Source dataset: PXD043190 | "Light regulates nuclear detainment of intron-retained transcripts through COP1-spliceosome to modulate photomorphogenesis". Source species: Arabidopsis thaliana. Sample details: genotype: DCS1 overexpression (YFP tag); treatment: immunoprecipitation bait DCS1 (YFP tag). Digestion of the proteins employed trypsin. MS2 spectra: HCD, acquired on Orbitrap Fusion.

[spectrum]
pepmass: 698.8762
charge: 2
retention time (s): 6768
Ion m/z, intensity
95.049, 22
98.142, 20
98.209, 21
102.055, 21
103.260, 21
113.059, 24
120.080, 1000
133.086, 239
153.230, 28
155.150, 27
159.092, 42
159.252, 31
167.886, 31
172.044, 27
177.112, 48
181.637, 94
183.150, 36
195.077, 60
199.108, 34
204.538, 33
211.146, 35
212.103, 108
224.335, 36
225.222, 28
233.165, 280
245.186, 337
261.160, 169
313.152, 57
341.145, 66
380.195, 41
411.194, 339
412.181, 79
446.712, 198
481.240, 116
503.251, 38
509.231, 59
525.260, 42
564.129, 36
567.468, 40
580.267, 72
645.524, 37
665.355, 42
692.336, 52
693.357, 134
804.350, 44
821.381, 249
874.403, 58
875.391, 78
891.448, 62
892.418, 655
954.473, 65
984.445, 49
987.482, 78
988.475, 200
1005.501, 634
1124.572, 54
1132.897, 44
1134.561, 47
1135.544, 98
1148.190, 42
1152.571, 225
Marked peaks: 245.186 -> y2 +LL; 212.103 -> b2 +NP; 313.152 -> b3 +T; 481.240 -> b5 +PA; 692.336 -> b7 +PN; 821.381 -> b8 +E; 892.418 -> b9 +A; 1005.501 -> b10 +L; 1152.571 -> b11 +F; 195.077 -> b2-17; 804.350 -> b8-17; 874.403 -> b9-18; 875.391 -> b9-17; 987.482 -> b10-18; 988.475 -> b10-17; 1134.561 -> b11-18; 1135.544 -> b11-17; 1124.572 -> a11; 199.108 -> int. PT; 233.165 -> int. LF-28; 261.160 -> int. LF; 341.145 -> int. PNE; 380.195 -> int. PAPN; 412.181 -> int. APNE; 102.055 -> imm E; 120.080 -> imm F
Possible identities:
- NPTPAPNEALFLL: near certain
Formula: C65H101N15O19
Monoisotopic mass: 1395.7398 Da
Error: -1.4 ppm
Share of listed intensity explained: 69%
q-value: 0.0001
Specificity: one end was not made by the enzyme
Order not fixed by the main ion series: N1-P2, P4-A5, P6-N7